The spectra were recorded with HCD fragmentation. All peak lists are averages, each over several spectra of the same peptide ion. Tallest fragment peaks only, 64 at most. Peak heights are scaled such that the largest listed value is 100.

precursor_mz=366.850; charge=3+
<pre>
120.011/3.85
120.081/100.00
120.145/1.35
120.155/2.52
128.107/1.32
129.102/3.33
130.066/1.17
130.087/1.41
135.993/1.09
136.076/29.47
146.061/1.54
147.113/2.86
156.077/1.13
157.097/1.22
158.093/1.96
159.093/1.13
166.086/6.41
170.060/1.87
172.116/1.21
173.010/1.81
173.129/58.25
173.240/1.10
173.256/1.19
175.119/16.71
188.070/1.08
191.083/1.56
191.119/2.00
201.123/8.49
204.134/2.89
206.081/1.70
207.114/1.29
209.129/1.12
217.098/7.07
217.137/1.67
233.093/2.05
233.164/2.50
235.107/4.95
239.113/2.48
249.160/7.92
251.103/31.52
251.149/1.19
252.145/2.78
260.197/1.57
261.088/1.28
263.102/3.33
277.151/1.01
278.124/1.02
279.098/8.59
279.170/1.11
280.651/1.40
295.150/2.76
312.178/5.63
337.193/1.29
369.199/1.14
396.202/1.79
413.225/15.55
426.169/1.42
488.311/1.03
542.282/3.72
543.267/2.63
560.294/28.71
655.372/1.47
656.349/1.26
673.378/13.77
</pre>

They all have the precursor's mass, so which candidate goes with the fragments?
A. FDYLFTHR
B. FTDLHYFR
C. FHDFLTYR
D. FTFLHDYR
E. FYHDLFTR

Best fit: A
The b and y ions that match come to 10 for A, 1 for B, 1 for C, 2 for D and 1 for E.

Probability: 0.99
Peak labels: {"175.119": "y1 +R", "312.178": "y2 +H", "413.225": "y3 +T", "207.114": "y3²⁺", "560.294": "y4 +F", "280.651": "y4²⁺", "673.378": "y5 +L", "337.193": "y5²⁺", "263.102": "b2 +FD", "426.169": "b3 +Y", "158.093": "y1-NH3", "295.150": "y2-NH3", "396.202": "y3-NH3", "542.282": "y4-H2O", "543.267": "y4-NH3", "655.372": "y5-H2O", "656.349": "y5-NH3", "235.107": "a2", "239.113": "int. TH", "249.160": "int. YL-CO", "251.103": "int. DY-CO", "277.151": "int. YL", "279.098": "int. DY", "120.081": "immonium F", "136.076": "immonium Y"}